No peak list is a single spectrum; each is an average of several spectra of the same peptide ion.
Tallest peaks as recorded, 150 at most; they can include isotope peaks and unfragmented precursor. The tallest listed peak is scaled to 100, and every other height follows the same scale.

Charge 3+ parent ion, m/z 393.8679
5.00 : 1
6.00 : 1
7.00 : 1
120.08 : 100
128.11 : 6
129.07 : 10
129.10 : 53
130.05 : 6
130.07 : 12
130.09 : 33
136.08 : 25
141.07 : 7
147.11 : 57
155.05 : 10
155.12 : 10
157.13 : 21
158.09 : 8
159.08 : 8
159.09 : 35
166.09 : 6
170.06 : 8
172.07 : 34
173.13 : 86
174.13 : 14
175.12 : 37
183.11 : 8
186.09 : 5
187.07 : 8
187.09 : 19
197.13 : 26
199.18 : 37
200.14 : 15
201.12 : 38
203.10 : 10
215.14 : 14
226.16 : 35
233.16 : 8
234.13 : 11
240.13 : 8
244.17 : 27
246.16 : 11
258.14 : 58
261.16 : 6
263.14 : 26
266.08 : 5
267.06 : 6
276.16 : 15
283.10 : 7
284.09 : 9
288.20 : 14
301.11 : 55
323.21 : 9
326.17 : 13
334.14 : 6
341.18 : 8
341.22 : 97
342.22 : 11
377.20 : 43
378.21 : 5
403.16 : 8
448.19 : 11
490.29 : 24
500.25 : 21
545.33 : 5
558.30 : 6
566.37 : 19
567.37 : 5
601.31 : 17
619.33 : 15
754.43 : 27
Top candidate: NGEFIEITEK
Match confidence: confident
Chemical formula: C52H82N12O19
Calculated mass: 1178.5819 Da
Matched intensity: 38%
Protein's organism: Escherichia coli
Stretches of unproven order: N1-G2
What each peak is: 120.08 -> imm(F); 129.10 -> y1-H2O; 130.09 -> y1-NH3; 147.11 -> y1; 155.05 -> b2-NH3; 172.07 -> b2; 258.14 -> y2-H2O; 276.16 -> y2; 283.10 -> b3-H2O; 284.09 -> b3-NH3; 301.11 -> b3; 334.14 -> int GEF; 377.20 -> y3; 378.21 -> y3 M+1; 448.19 -> b4; 490.29 -> y4; 619.33 -> y5

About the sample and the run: The sample was taken from Escherichia coli. The method of fragmentation was HCD.